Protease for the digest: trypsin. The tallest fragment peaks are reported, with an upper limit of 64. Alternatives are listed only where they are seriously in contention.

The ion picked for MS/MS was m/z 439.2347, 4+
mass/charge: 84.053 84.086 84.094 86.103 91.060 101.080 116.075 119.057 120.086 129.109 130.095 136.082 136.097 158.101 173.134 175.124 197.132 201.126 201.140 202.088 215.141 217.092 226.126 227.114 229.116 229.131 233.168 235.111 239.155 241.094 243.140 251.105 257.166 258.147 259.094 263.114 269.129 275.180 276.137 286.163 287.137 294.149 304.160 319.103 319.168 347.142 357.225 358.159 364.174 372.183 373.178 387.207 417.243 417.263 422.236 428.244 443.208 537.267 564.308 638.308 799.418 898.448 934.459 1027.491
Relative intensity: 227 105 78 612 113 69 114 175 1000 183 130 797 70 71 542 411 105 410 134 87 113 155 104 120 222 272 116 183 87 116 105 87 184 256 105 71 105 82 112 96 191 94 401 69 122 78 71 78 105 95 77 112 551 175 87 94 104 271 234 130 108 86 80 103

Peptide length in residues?
Residue count: 14.

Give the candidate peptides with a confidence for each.
VEEIALKDEYFIER
ID confidence: very high
Lower-ranked matches: none

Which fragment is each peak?
417.243 [y3], 201.126 [a2], 304.160 [y2], 564.308 [y4], 229.116 [b2], 287.137 [y2-NH3], 443.208 [internal-EEIA], 428.244 [internal-ALKD], 358.159 [b3]